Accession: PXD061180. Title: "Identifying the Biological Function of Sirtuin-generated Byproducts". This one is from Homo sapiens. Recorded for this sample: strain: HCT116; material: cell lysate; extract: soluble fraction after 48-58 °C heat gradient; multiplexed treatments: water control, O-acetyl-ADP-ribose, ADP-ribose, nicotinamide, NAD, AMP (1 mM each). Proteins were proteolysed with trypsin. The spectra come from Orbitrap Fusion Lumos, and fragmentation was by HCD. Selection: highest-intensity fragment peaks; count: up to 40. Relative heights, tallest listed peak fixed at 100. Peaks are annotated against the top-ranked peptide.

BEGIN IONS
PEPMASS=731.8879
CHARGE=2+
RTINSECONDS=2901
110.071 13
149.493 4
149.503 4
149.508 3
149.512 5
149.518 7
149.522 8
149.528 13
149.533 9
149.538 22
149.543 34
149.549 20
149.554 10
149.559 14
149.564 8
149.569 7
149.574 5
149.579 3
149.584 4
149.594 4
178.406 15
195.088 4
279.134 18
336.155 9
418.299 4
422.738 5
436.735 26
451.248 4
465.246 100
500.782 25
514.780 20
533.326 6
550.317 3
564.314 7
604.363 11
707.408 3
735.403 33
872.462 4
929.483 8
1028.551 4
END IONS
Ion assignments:
279.13	y2+ +PY
336.16	y3+ +G
418.30	b1+ +[TMTpro]-I
533.33	b2+ +D
604.36	b3+ +A
735.40	b4+ +M
872.46	b5+ +H
436.74	b5++
929.48	b6+ +G
465.25	b6++
1028.55	b7+ +V
514.78	b7++
564.31	b8++ +V
707.41	a4+
195.09	internal HG
110.07	H immonium
Rank 1: [TMTpro]-IDAMHGVVGPY (near certain, 99%)
Monoisotopic mass: 1461.7611 Da; Error: +0.1 ppm; Explained intensity: 53%; Cleavages seen: 9 of 10; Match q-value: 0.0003; Protein match: Phosphoglucomutase-1 (PGM1, P36871); Location: 222-232; Protein's organism: Homo sapiens; Order taken from the database: P10-Y11